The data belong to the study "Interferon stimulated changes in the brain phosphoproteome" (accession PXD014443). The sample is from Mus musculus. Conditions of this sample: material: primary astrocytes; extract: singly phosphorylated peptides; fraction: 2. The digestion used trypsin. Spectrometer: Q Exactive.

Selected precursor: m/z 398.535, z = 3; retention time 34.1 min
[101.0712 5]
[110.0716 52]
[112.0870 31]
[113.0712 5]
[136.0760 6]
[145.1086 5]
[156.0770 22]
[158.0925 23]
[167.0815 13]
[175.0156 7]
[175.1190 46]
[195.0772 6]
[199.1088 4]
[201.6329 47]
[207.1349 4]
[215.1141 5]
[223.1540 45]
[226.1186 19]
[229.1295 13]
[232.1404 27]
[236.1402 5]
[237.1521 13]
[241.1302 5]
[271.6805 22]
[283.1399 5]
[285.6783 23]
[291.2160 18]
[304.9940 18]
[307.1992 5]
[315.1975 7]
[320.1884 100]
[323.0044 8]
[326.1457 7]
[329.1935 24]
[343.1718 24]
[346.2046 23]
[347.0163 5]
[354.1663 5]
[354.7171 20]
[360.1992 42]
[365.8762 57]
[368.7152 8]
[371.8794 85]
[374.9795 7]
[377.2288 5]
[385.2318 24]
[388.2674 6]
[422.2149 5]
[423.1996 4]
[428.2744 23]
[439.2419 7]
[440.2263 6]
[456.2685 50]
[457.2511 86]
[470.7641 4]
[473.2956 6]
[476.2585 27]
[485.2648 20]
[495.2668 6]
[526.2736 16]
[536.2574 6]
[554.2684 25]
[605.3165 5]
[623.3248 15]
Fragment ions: 320.19 (b5-H3PO4++) | 457.25 (y4) | 365.88 (precursor-H3PO4+++) | 456.27 (b3-NH3) | 201.63 (b2++) | 175.12 (y1) | 360.20 (y3) | 112.09 (imm(R-NH3)) | 232.14 (y2) | 385.23 (b2-NH3) | 343.17 (y3-NH3) | 158.09 (y1-NH3) | 285.68 (b4++) | 226.12 (internal PQ) | 526.27 (y5-H3PO4) | 623.32 (y6-H3PO4) | 229.13 (y4++) | 237.15 (b3++) | 368.72 (b6-H3PO4++) | 439.24 (y4-H2O) | 440.23 (y4-NH3) | 473.30 (b3) | 283.14 (internal PQG) | 101.07 (imm(Q)) | 145.11 (cleaved tag) | 215.11 (y2-NH3)
Putative peptide: [iTRAQ4plex]-TRAPS[Phospho]PQGR
Confidence in the match: secure, 99%
Chemical formula: C43[13C]3H81N17[15N]O17P; Theoretical neutral mass: 1192.5836 Da; Share of listed intensity explained: 56%; Protein: Ubiquitin carboxyl-terminal hydrolase MINDY-1 (Mindy1, Q76LS9); Location: 436-444; Protein's organism: Mus musculus; Precursor neutral mass: 1192.583 Da; Residues the ladder does not order: T1-R2